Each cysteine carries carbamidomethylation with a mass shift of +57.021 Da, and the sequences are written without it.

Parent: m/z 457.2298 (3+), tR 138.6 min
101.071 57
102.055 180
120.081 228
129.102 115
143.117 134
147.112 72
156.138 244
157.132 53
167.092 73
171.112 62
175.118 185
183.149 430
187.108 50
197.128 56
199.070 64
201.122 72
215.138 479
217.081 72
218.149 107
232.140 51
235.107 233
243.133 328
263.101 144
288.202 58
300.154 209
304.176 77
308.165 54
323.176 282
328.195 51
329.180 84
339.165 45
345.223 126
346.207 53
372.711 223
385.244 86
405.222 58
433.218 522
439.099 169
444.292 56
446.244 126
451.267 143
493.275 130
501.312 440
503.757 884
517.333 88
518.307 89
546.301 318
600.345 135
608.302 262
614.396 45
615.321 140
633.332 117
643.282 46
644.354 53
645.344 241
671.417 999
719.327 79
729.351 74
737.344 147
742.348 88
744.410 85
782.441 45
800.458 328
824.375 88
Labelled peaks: 147.112 is y1 +K, 218.149 is y2 +A, 346.207 is y3 +Q, 493.275 is y4 +F, 608.302 is y5 +D, 737.344 is y6 +E, 824.375 is y7 +S, 304.176 is b2 +RF, 433.218 is b3 +E, 546.301 is b4 +L, 633.332 is b5 +S, 129.102 is y1-H2O, 201.122 is y2-NH3, 328.195 is y3-H2O, 329.180 is y3-NH3, 719.327 is y6-H2O, 615.321 is b5-H2O, 308.165 is b5-H2O++, 405.222 is a3, 518.307 is a4, 101.071 is Q immonium, 102.055 is E immonium, 120.081 is F immonium
Proposed peptides:
1. RFELSEDFQAK (99%)
Modifications: none | Calculated monoisotopic mass: 1368.6674 Da | Error: +0.1 ppm | Explained intensity: 29% | Residues the ladder does not order: R1-F2

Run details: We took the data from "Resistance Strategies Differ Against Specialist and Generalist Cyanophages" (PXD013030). Conditions of this sample: organism: Synechococcus; treatment: cyanophage infection. Peptides were produced with trypsin as the protease. Tandem mass spectra were obtained on Q Exactive by means of HCD fragmentation.